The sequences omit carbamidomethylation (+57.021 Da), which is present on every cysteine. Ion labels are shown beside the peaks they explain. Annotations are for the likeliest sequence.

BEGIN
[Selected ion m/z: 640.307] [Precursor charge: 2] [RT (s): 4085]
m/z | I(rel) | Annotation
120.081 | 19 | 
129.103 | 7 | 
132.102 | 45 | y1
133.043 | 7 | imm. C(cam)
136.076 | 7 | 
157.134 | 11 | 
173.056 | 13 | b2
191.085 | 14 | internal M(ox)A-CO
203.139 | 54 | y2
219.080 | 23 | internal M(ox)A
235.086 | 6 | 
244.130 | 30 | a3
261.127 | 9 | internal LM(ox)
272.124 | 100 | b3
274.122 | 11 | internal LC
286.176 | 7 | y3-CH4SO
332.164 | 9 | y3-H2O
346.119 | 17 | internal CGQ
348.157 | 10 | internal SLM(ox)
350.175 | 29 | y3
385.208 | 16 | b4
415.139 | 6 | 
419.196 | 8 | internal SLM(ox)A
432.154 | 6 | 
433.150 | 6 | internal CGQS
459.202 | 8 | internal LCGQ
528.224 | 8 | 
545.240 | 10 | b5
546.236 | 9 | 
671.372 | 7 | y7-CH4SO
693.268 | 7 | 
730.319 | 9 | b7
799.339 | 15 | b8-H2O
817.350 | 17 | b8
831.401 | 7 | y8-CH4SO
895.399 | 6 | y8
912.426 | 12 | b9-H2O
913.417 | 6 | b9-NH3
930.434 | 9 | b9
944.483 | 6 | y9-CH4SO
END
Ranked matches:
* DGVLCGQSLM(ox)AL - 99%
Chemical formula: C52H90N14O19S2; Matched intensity: 86%; Cleavages seen: 9 of 11; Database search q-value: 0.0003; Observed mass: 1278.599 Da; Residues whose order the peaks leave open: D1-G2, G6-Q7

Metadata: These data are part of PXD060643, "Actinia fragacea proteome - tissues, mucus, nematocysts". Organism of origin: Actinia fragacea. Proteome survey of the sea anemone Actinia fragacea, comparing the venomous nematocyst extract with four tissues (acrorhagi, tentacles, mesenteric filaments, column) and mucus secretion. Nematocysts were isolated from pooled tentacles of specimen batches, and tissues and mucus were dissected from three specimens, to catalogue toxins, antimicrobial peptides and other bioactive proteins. Sample conditions: extract: SDT buffer protein extract, trypsin digest. The peptides result from digestion with trypsin. Mass spectrometer: Q Exactive HF. Fragmentation method: HCD.